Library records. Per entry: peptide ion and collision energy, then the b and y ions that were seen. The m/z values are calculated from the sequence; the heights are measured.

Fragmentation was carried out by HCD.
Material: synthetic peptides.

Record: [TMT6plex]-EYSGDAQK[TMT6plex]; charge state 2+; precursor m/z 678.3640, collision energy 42
359.21 999 b1
376.28 529 y1
504.33 190 y2
522.28 280 b2
575.37 779 y3
609.31 250 b3
781.36 819 b5
834.45 230 y6
852.39 240 b6
980.45 180 b7
997.52 190 y7

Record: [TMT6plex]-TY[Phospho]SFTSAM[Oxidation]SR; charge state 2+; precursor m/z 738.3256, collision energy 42
175.12 999 y1
262.15 380 y2
331.22 290 b1
574.25 140 b2
661.28 260 b3
808.35 240 b4
909.40 80 b5
996.43 70 b6

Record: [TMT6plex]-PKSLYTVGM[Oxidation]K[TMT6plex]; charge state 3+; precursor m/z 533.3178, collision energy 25
262.16 40 y2++
271.68 70 b3++
290.67 90 y3++
328.22 110 b4++
340.20 120 y4++
376.28 190 y1
390.73 90 y5++
409.75 190 b5++
455.32 100 b2
460.28 310 b6++
472.26 70 y6++
509.81 110 b7++
523.31 180 y2
538.32 70 b8++
542.35 70 b3
580.33 999 y3
611.84 30 b9++
636.37 10 y9++
655.43 150 b4
679.40 260 y4
780.45 230 y5
818.50 150 b5
919.55 90 b6
943.51 90 y6
1018.61 30 b7

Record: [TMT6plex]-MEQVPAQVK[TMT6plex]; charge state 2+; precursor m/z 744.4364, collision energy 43
361.21 559 b1
376.28 619 y1
475.34 270 y2
490.25 989 b2
603.40 110 y3
618.31 999 b3
674.44 80 y4
717.38 230 b4
771.49 330 y5
814.43 20 b5
870.56 20 y6
885.47 30 b6
1013.53 20 b7

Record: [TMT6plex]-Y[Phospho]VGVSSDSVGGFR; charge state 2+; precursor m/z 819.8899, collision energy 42
175.12 460 y1
322.19 80 y2
379.21 100 y3
436.23 210 y4
473.20 629 b1
535.30 100 y5
572.27 210 b2
622.33 999 y6
629.29 340 b3
728.36 280 b4
737.36 70 y7
815.39 50 b5
824.39 80 y8
911.42 150 y9
1010.49 40 y10
1017.45 160 b7
1067.51 180 y11
1104.48 30 b8
1166.58 140 y12
1260.57 20 b10

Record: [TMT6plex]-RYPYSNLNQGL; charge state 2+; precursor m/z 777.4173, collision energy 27
132.10 20 y1
189.12 20 y2
317.18 70 y3
386.27 100 b1
431.22 60 y4
505.77 90 b6++
549.33 80 b2
562.31 120 b7++
619.33 310 b8++
683.36 999 b9++
711.87 549 b10++
745.38 40 y7
809.45 80 b4
896.48 30 b5
1005.50 60 y9
1010.53 60 b6
1123.61 100 b7
1168.56 30 y10
1237.65 120 b8

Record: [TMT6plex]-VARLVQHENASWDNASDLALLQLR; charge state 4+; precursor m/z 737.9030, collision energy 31
175.12 263 y1
288.20 187 y2
329.24 66 b1
416.26 340 y3
448.80 55 b6++
449.93 77 b10+++
478.94 77 b11+++
517.33 44 b7++
529.35 736 y4
540.97 55 b12+++
579.31 702 b13+++
581.85 187 b8++
617.32 680 b14+++
638.87 154 b9++
641.00 626 b15+++
642.43 812 y5
670.01 88 b16+++
674.39 351 b10++
708.35 900 b17+++
713.47 999 y6
717.90 736 b11++
746.05 121 b18+++
769.73 88 b19+++
807.42 66 b20+++
810.94 263 b12++
826.55 417 y7
868.46 648 b13++
925.48 362 b14++
941.58 461 y8
961.00 165 b15++
1028.61 889 y9
1062.03 384 b17++
1099.65 220 y10
1154.09 99 b19++
1213.69 110 y11

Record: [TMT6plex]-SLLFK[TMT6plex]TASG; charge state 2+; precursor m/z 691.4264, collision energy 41
317.20 649 b1
430.29 869 b2
524.35 200 b5++
543.37 999 b3
574.88 170 b6++
610.39 100 b7++
690.44 509 b4
692.41 280 y5
839.48 350 y6
952.57 230 y7
1065.65 170 y8

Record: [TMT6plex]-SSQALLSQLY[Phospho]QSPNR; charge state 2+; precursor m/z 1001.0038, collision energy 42
175.12 450 y1
289.16 40 y2
317.20 460 b1
386.21 480 y3
404.23 390 b2
473.25 230 y4
532.29 789 b3
601.31 100 y5
603.33 999 b4
716.41 709 b5
829.50 280 b6
844.33 50 y6
916.53 140 b7
957.42 40 y7
1044.59 90 b8
1157.67 40 b9
1172.51 90 y9
1285.59 60 y10
1398.68 20 y11
1400.70 40 b10
1469.71 30 y12

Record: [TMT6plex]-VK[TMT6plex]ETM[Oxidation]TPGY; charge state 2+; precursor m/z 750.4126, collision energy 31
182.08 40 y1
239.10 40 y2
329.24 90 b1
336.16 999 y3
437.20 150 y4
458.80 170 b4++
532.31 320 b5++
582.84 769 b6++
631.36 30 b7++
659.88 270 b8++
686.50 80 b2
815.54 120 b3
916.59 150 b4
1063.62 140 b5
1164.67 270 b6
1171.59 60 y8

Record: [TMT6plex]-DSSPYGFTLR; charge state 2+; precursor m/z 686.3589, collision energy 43
175.12 999 y1
288.20 150 y2
345.20 579 b1
389.25 70 y3
432.23 320 b2
519.26 849 b3
536.32 60 y4
593.34 100 y5
616.31 40 b4
756.40 40 y6
779.38 240 b5
836.40 589 b6
853.46 170 y7
940.49 70 y8
983.47 130 b7
1027.52 310 y9
1084.51 30 b8